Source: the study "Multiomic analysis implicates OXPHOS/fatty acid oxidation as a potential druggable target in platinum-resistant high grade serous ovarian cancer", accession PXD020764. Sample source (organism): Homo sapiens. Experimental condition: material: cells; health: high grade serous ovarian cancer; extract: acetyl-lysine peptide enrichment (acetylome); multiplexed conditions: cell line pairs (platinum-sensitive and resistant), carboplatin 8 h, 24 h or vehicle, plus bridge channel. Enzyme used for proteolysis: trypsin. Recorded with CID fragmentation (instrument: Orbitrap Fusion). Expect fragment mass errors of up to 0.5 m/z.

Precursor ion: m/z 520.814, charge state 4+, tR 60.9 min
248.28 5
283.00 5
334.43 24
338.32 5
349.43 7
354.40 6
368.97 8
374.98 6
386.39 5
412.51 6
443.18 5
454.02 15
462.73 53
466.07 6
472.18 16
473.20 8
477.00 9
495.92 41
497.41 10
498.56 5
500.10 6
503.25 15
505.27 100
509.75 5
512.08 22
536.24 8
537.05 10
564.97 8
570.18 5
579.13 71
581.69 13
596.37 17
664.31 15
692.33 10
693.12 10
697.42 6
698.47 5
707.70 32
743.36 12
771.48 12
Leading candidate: [+229.1629]-APVVTGK[+42.0106]FGERPPPK[+229.1629]
Conf.: near certain
PTMs: a TMT 6/10/11-plex tag on the N-terminus, acetylation on K7 and a TMT 6/10/11-plex tag on K15 | Chemical formula: C91[13C]8H160N22[15N]2O24 | Monoisotopic mass: 2079.2246 Da | Matched intensity: 71% | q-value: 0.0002 | Residues the ladder does not order: A1-V3, E10-R11, P12-K15
Peak annotations: 505.27 -> y7 2+ | 579.13 -> y8 2+ | 462.73 -> b7 2+ | 495.92 -> y11 3+ | 707.70 -> b11 2+ | 334.43 -> y4 2+ | 596.37 -> b4 | 472.18 -> b11 3+ | 664.31 -> y9 2+ | 454.02 -> b7-H2O 2+ | 743.36 -> y11 2+ | 497.41 -> b3 | 692.33 -> y10 2+ | 477.00 -> y6 2+ | 536.24 -> b8 2+ | 564.97 -> b9 2+ | 697.42 -> b5